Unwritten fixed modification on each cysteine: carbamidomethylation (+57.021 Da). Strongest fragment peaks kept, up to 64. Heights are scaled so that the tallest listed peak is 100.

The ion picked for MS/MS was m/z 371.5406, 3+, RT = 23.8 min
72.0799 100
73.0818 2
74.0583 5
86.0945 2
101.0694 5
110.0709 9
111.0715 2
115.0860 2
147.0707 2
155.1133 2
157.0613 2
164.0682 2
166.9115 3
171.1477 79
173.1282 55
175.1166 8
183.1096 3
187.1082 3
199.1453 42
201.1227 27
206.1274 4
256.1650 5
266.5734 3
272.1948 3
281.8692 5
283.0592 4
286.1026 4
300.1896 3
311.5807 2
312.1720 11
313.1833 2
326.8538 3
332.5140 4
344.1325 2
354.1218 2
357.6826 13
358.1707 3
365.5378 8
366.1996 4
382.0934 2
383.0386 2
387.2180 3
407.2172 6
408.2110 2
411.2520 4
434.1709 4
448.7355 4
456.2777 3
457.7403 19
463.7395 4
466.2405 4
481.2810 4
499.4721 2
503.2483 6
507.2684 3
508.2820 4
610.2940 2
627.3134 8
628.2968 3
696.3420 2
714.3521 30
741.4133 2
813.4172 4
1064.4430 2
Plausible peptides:
#1 VVTVSSEVHR 99%
PTMs: none; Formula: C47H81N15O16; Precursor error: +1.3 ppm; Intensity explained: 79%; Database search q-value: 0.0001; Precursor neutral mass: 1111.600 Da; Stretches of unproven order: S6-E7
Fragment assignments: 72.08: imm(V) | 73.08: imm(V) M+1 | 110.07: imm(H) | 171.15: a2+ | 173.13: VT-CO internal | 175.12: y1+ | 187.11: VS internal | 199.15: b2+ | 201.12: VT internal | 206.13: y3++ | 272.19: a3+ | 300.19: b3+ | 312.17: y2+ | 357.68: y6++ | 365.54: prec-H2O+++ | 407.22: y7++ | 411.25: y3+ | 448.74: y8-H2O++ | 457.74: y8++ | 507.27: y9++ | 610.29: y5-NH3+ | 627.31: y5+ | 696.34: y6-H2O+ | 714.35: y6+ | 813.42: y7+

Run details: Organism: Haloferax mediterranei ATCC 33500. Sample details: strain: R-4 (ATCC 33500); material: membrane fraction (detergent micelles); genotype: wild type; treatment: anaerobic with 50 mM nitrate (denitrifying); time: 6 days anaerobic incubation; medium: 20% salt water with 0.5% yeast extract; extract: Triton X-100 solubilised membrane proteins; method: reversed-phase peptide LC, positive ESI QTOF, Auto MS/MS. The digest was prepared with trypsin. Method used for fragmentation: CID.